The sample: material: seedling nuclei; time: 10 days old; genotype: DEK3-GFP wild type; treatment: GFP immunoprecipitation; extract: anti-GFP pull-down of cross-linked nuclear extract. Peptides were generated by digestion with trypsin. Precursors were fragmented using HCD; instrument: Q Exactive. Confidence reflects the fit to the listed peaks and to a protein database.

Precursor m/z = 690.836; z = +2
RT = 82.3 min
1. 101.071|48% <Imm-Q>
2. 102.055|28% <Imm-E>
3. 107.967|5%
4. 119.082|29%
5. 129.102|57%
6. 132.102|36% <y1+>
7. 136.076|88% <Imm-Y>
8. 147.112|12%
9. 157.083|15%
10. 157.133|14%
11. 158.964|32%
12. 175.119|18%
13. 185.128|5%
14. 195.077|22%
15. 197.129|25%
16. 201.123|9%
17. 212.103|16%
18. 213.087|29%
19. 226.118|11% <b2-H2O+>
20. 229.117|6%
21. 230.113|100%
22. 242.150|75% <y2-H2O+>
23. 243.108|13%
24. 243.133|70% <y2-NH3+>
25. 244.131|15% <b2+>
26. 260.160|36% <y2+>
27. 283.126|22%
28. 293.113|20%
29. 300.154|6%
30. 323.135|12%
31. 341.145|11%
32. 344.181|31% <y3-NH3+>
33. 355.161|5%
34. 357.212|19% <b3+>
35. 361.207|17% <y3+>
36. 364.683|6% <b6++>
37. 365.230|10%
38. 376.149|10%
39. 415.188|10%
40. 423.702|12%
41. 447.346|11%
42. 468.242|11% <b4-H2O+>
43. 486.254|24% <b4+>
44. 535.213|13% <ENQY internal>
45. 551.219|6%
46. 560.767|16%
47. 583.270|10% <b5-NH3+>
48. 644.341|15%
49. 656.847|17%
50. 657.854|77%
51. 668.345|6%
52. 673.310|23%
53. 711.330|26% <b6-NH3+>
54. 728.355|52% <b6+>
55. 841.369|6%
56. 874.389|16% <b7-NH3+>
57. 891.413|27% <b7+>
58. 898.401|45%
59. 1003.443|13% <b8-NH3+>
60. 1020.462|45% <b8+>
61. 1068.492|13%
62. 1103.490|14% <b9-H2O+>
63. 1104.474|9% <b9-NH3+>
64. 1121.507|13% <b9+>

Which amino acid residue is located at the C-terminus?
L/I (leucine or isoleucine).

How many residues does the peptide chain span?
Residues: 11.

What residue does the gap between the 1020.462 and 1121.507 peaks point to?
The match is threonine (T): gap 101.045, residue mass 101.048.

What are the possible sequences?
KDIENQYETQI
Probability: 0.99
Runners-up: none in contention

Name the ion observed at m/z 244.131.
m/z 244.131 is assigned as b2+, that is, the first 2 residues (KD), charge 1+.

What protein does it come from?
Keratin, type I cytoskeletal 9 (KRT9, P35527, Homo sapiens), residues 339 to 349.

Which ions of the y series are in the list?
y1, y2 and y3.

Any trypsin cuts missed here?
Yes, 1; the enzyme did not cut after K1.